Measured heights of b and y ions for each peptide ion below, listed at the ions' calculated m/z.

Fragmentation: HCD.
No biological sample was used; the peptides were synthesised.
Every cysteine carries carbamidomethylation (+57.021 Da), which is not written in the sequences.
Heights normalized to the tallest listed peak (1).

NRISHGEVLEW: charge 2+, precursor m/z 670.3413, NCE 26
205.097 (0.08)(y1) 334.140 (0.07)(y2) 384.235 (0.02)(b3) 397.699 (0.21)(b7^2) 447.233 (0.53)(b8^2) 471.267 (0.03)(b4) 503.775 (0.31)(b9^2) 546.292 (0.02)(y4) 568.296 (1.00)(b10^2) 608.326 (0.08)(b5)
665.348 (0.02)(b6) 794.390 (0.10)(b7) 869.415 (0.02)(y7) 893.459 (0.16)(b8) 1006.543 (0.21)(b9) 1135.585 (0.09)(b10)

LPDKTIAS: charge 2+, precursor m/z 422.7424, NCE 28
106.050 (0.09)(y1) 177.087 (0.08)(y2) 211.144 (0.04)(b2) 366.200 (1.00)(y7^2) 370.221 (0.01)(b7^2) 454.266 (0.01)(b4) 519.314 (0.04)(y5) 555.314 (0.11)(b5) 634.341 (0.16)(y6) 668.398 (0.04)(b6)
731.393 (0.41)(y7) 739.435 (0.05)(b7)

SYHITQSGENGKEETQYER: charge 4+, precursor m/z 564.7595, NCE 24
175.119 (0.05)(y1) 234.116 (0.03)(y3^2) 251.103 (0.02)(b2) 298.145 (0.06)(y4^2) 301.650 (0.04)(b5^2) 304.162 (0.12)(y2) 348.669 (0.07)(y5^2) 365.680 (0.17)(b6^2) 388.162 (0.11)(b3) 409.196 (0.13)(b7^2)
418.530 (0.06)(y10^3) 437.706 (0.09)(b8^2) 461.544 (0.02)(y11^3) 467.225 (0.56)(y3) 480.551 (0.04)(y12^3) 501.246 (0.13)(b4) 502.228 (0.11)(b9^2) 509.562 (0.08)(y13^3) 541.759 (0.03)(y8^2) 552.248 (0.15)(y14^3)
554.585 (0.05)(b15^3) 559.249 (0.04)(b10^2) 570.270 (0.32)(y9^2) 585.931 (0.03)(y15^3) 587.760 (0.02)(b11^2) 595.283 (0.20)(y4) 602.293 (0.16)(b5) 627.291 (1.00)(y10^2) 669.312 (0.04)(y17^3) 691.813 (0.35)(y11^2)
696.331 (0.07)(y5) 716.329 (0.04)(b13^2) 720.323 (0.78)(y12^2) 730.352 (0.19)(b6) 763.840 (0.83)(y13^2) 780.850 (0.14)(b14^2) 817.384 (0.12)(b7) 825.374 (0.03)(y6) 827.869 (0.03)(y14^2) 831.374 (0.06)(b15^2)
874.405 (0.10)(b8) 878.393 (0.02)(y15^2) 895.403 (0.03)(b16^2) 954.416 (0.08)(y7) 1003.448 (0.07)(b9)

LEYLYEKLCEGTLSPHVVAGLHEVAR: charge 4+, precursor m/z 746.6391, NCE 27
175.119 (0.12)(y1) 243.134 (1.00)(b2) 306.167 (0.09)(y5^2) 345.224 (0.03)(y3) 406.197 (0.48)(b3) 428.911 (0.06)(y12^3) 474.267 (0.06)(y4) 519.281 (0.09)(b4) 525.806 (0.06)(y10^2) 594.336 (0.21)(y11^2)
611.326 (0.09)(y5) 642.862 (0.45)(y12^2) 644.663 (0.03)(y18^3) 682.345 (0.12)(b5) 724.410 (0.03)(y6) 725.056 (0.15)(y20^3) 742.920 (0.09)(y14^2) 768.071 (0.24)(y21^3) 781.432 (0.18)(y7) 793.444 (0.06)(y15^2)
811.387 (0.03)(b6) 821.955 (0.24)(y16^2) 822.425 (0.64)(y22^3) 852.469 (0.27)(y8) 860.120 (0.48)(y23^3) 886.476 (0.15)(y17^2) 914.474 (1.00)(y24^3) 951.537 (0.24)(y9) 957.488 (0.18)(y25^3) 966.491 (0.21)(y18^2)
1023.033 (0.21)(y19^2) 1050.605 (0.06)(y10) 1052.566 (0.03)(b8) 1087.081 (0.06)(y20^2) 1151.602 (0.06)(y21^2) 1187.664 (0.03)(y11) 1284.717 (0.06)(y12)

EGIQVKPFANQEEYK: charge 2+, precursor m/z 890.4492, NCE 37
147.113 (0.19)(y1) 187.071 (0.30)(b2) 300.155 (0.27)(b3) 310.176 (0.34)(y2) 428.214 (0.40)(b4) 439.219 (0.08)(y3) 527.282 (0.12)(b5) 568.261 (0.10)(y4) 627.312 (0.05)(y10^2) 655.377 (0.01)(b6)
696.320 (0.09)(y5) 752.430 (0.03)(b7) 810.363 (0.15)(y6) 881.400 (0.21)(y7) 970.536 (0.03)(b9) 1028.468 (0.13)(y8) 1084.579 (0.02)(b10) 1125.521 (1.00)(y9) 1253.616 (0.28)(y10) 1352.684 (0.08)(y11)

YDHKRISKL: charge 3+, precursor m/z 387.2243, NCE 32
132.102 (0.31)(y1) 260.197 (0.11)(y2) 279.098 (0.12)(b2) 308.711 (0.02)(y5^2) 347.229 (0.07)(y3) 350.680 (0.03)(b5^2) 372.758 (0.10)(y6^2) 407.222 (0.04)(b6^2) 416.156 (0.09)(b3) 441.288 (1.00)(y7^2)
450.738 (0.16)(b7^2) 460.313 (0.02)(y4) 498.801 (0.47)(y8^2) 514.785 (0.28)(b8^2) 544.251 (0.03)(b4) 616.414 (0.24)(y5) 700.353 (0.04)(b5) 744.509 (0.58)(y6) 813.437 (0.03)(b6) 900.469 (0.03)(b7)

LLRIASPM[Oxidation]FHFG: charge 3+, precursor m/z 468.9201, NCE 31
192.142 (0.05)(b3^2) 223.108 (0.40)(y2) 227.175 (0.10)(b2) 248.684 (0.03)(b4^2) 284.202 (0.10)(b5^2) 327.719 (0.05)(b6^2) 360.167 (0.36)(y3) 376.165 (1.00)(y6^2) 376.245 (0.07)(b7^2) 383.277 (0.29)(b3)
419.681 (0.05)(y7^2) 449.763 (0.04)(b8^2) 496.361 (0.15)(b4) 507.235 (0.36)(y4) 567.398 (0.55)(b5) 589.792 (0.26)(y10^2) 646.334 (0.43)(y11^2) 654.270 (0.30)(y5) 654.430 (0.97)(b6) 751.323 (0.53)(y6)
838.355 (0.06)(y7)

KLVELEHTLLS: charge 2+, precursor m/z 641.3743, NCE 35
106.050 (0.02)(y1) 110.071 (0.30)(H immonium) 219.134 (0.18)(y2) 242.186 (0.15)(b2) 341.255 (0.11)(b3) 425.245 (0.70)(b7^2) 470.297 (0.04)(b4) 471.251 (0.04)(y8^2) 475.769 (1.00)(b8^2) 532.311 (0.19)(b9^2)
570.325 (0.10)(y5) 583.381 (0.06)(b5) 588.853 (0.06)(b10^2) 712.424 (0.26)(b6) 812.451 (0.02)(y7) 849.483 (0.18)(b7) 941.494 (0.05)(y8) 950.531 (0.13)(b8) 1040.562 (0.07)(y9) 1063.615 (0.10)(b9)
1153.646 (0.02)(y10)

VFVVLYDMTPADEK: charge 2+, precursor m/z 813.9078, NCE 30
147.113 (0.10)(y1) 247.144 (1.00)(b2) 276.155 (0.07)(y2) 346.213 (0.85)(b3) 391.182 (0.07)(y3) 445.281 (0.20)(b4) 462.219 (0.03)(y4) 558.365 (0.05)(b5) 559.272 (0.86)(y5) 660.320 (0.18)(y6)
791.360 (0.15)(y7) 906.387 (0.25)(y8) 1069.451 (0.46)(y9) 1182.535 (0.30)(y10) 1281.603 (0.21)(y11) 1380.672 (0.07)(y12)

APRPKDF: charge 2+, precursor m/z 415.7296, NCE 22
166.086 (0.35)(y1) 169.097 (0.02)(b2) 275.677 (0.03)(b5^2) 281.113 (0.36)(y2) 325.198 (0.12)(b3) 331.685 (0.02)(y5^2) 333.190 (1.00)(b6^2) 380.211 (0.47)(y6^2) 409.208 (0.58)(y3) 506.261 (0.11)(y4)
550.346 (0.49)(b5) 662.362 (0.08)(y5) 665.373 (0.30)(b6) 759.415 (0.10)(y6)

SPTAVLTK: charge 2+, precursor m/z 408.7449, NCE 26
147.113 (0.07)(y1) 185.092 (0.27)(b2) 248.160 (0.12)(y2) 286.140 (0.03)(b3) 316.703 (0.04)(y6^2) 357.177 (0.02)(b4) 361.245 (0.11)(y3) 365.229 (1.00)(y7^2) 456.245 (0.03)(b5) 460.313 (0.15)(y4)
531.350 (0.29)(y5) 569.329 (0.02)(b6) 632.398 (0.66)(y6) 729.451 (0.08)(y7)

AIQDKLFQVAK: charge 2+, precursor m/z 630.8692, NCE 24
147.113 (0.23)(y1) 185.128 (0.23)(b2) 218.150 (0.32)(y2) 313.187 (0.18)(b3) 317.218 (0.15)(y3) 417.266 (0.02)(y7^2) 428.214 (0.16)(b4) 445.277 (0.11)(y4) 472.764 (0.10)(b8^2) 522.298 (0.13)(b9^2)
538.809 (1.00)(y9^2) 556.309 (0.05)(b5) 557.816 (0.03)(b10^2) 592.345 (0.28)(y5) 595.351 (0.23)(y10^2) 669.393 (0.15)(b6) 705.429 (0.35)(y6) 816.461 (0.12)(b7) 833.524 (0.27)(y7) 944.520 (0.20)(b8)
948.551 (0.52)(y8) 1043.588 (0.24)(b9) 1076.610 (0.47)(y9) 1114.625 (0.27)(b10)

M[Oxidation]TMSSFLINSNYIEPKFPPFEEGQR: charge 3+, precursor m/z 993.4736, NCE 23
175.119 (0.08)(y1) 249.090 (0.86)(b2) 380.131 (0.38)(b3) 467.163 (0.20)(b4) 480.233 (0.11)(y8^2) 554.195 (0.06)(b5) 666.341 (0.42)(y11^2) 730.862 (0.08)(y12^2) 787.404 (0.09)(y13^2) 814.347 (0.11)(b7)
925.957 (0.14)(y15^2) 927.431 (0.11)(b8) 959.458 (0.44)(y8) 969.473 (0.24)(y16^2) 1026.495 (0.91)(y17^2) 1083.037 (0.92)(y18^2) 1106.526 (0.09)(y9) 1139.579 (0.79)(y19^2) 1213.113 (0.61)(y20^2) 1256.629 (0.62)(y21^2)
1300.145 (1.00)(y22^2) 1331.674 (0.24)(y11) 1365.665 (0.52)(y23^2) 1416.189 (0.14)(y24^2)